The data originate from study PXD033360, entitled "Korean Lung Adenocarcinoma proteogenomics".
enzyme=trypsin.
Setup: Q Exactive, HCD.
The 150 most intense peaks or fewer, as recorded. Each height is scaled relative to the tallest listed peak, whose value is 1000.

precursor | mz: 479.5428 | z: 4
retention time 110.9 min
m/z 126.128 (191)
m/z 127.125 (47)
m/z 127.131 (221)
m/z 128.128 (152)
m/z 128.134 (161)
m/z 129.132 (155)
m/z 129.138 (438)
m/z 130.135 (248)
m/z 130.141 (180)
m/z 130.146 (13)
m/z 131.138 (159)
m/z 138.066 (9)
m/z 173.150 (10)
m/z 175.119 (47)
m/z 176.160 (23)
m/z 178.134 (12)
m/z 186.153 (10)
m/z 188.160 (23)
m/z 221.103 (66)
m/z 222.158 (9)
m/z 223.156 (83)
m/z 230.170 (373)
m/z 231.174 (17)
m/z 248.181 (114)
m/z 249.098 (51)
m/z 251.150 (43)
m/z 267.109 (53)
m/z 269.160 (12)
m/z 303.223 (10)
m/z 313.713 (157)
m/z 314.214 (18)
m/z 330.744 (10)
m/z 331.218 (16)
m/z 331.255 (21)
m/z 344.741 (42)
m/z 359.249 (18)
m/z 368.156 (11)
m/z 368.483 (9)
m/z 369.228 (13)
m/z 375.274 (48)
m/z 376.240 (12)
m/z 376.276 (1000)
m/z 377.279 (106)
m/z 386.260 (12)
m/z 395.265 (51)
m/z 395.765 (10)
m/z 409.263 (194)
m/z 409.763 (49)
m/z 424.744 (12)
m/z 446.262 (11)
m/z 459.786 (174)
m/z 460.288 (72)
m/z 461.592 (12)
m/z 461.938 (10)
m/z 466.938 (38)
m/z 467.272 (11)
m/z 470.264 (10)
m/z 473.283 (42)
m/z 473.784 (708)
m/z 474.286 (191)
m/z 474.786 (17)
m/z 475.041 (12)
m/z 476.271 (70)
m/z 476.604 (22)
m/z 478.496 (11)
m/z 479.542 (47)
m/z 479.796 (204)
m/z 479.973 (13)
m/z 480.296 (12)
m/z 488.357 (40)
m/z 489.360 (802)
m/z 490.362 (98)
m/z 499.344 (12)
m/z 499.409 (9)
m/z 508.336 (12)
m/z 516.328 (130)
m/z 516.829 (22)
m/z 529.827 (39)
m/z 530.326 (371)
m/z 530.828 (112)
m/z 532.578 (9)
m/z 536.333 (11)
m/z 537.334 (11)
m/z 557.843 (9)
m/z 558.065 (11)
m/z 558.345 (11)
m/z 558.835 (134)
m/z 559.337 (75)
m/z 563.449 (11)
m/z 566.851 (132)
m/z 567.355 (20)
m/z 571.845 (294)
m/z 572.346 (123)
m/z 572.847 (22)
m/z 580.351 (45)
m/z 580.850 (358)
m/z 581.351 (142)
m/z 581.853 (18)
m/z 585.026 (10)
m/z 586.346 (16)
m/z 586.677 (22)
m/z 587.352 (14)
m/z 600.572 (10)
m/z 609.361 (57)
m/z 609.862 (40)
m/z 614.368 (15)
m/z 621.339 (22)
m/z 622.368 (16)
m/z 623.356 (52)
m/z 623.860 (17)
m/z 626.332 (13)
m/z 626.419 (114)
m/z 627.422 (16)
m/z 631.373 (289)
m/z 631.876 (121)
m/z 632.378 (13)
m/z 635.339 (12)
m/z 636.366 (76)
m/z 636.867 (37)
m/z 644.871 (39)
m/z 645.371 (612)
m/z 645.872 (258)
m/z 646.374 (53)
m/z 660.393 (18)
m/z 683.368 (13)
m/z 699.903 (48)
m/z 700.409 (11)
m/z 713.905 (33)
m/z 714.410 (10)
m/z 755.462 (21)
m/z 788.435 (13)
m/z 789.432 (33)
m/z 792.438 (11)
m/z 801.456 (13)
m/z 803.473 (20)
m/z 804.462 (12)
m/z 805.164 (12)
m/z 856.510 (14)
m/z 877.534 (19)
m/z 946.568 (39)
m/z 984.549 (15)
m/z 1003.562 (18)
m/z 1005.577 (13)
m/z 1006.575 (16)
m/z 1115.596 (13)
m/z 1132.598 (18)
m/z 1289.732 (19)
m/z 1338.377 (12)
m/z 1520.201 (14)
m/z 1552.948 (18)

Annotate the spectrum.
376.276 y1+ +K[+229.1629], 489.360 y2+ +I, 626.419 y3+ +H, 313.713 y3++, 755.462 y4+ +E, 856.510 y5+ +T, 331.218 b1+ +[+229.1629]-T, 344.741 b2++ +K[+229.1629], 409.263 b3++ +E, 946.568 b4+ +E, 473.784 b4++, 530.326 b5++ +L, 580.850 b6++ +T, 1289.732 b7+ +E, 645.371 b7++, 713.905 b8++ +H, 476.271 b8+++, 359.249 y1-NH3+, 369.228 y4-H2O++, 571.845 b6-H2O++, 636.366 b7-H2O++, 303.223 a1+, 475.041 parent-H2O++++, 479.542 parent++++, 223.156 int(HI-CO), 249.098 int(EH-H2O), 251.150 int(HI), 267.109 int(EH), 368.156 int(TEH), 230.170 whole tag, 126.128 reporter ion, 127.125 reporter ion, 127.131 reporter ion, 128.128 reporter ion, 128.134 reporter ion, 129.132 reporter ion, 129.138 reporter ion, 130.135 reporter ion, 130.141 reporter ion, 130.146 reporter ion, 131.138 reporter ion, 231.174 whole tag 13C, 314.214 y3++ 13C, 377.279 y1+ 13C, 409.763 b3++ 13C, 474.286 b4++ 13C, 474.786 b4++ 13C2, 476.604 b8+++ 13C, 490.362 y2+ 13C, 530.828 b5++ 13C, 572.346 b6-H2O++ 13C, 572.847 b6-H2O++ 13C2, 581.351 b6++ 13C, 581.853 b6++ 13C2, 627.422 y3+ 13C, 636.867 b7-H2O++ 13C, 645.872 b7++ 13C, 646.374 b7++ 13C2, 714.410 b8++ 13C

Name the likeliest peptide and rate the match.
[+229.1629]-TK[+229.1629]EELTEHIK[+229.1629]
Certainty: confident

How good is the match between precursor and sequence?
The mass error is +1.4 ppm, as the calculated m/z is 479.5421.

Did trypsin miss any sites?
No cut occurred after K2, so the count is 1.

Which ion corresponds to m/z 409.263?
It is b3++ at m/z 409.263: the first 3 residues (TKE), charge 2+.

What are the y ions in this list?
y1, y2, y3, y4 and y5.